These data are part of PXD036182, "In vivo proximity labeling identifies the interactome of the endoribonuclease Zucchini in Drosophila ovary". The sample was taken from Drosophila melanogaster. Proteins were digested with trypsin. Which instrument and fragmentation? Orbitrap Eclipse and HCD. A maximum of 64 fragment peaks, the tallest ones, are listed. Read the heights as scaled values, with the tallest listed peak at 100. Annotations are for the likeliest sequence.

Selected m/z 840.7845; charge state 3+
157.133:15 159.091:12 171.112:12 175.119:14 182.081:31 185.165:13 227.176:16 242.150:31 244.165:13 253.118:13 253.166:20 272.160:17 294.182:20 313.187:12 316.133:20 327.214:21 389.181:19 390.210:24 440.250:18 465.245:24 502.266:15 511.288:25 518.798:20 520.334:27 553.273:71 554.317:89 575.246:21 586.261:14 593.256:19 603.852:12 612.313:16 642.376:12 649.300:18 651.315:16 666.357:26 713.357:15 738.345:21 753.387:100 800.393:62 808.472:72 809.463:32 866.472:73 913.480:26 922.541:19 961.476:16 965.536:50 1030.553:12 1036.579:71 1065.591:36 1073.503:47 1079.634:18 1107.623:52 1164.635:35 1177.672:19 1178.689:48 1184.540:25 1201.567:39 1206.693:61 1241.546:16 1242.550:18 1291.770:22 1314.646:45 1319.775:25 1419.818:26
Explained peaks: y2 +FK 294.182; y4 +GN 465.245; y5 +F 612.313; y6 +T 713.357; y7 +S 800.393; y8 +I 913.480; y9 +C[+57.0215] 1073.503; y10 +Q 1201.567; y11 +L 1314.646; b1 +[+57.0215]-L 171.112; b2 +R 327.214; b7 809.463; b8 +L 922.541; b9 +N 1036.579; b9++ 518.798; b10 +A 1107.623; b10++ 554.317; b11 +V 1206.693; b11++ 603.852; b12 +L 1319.775; y3-H2O 390.210; y10-NH3 1184.540; a10 1079.634; int(LGT) 272.160
Top hit: [+57.0215]-LRPNLGTLNAVLQC[+57.0215]ISTFGNFK [0.40]
Neutral mass: 2519.332 Da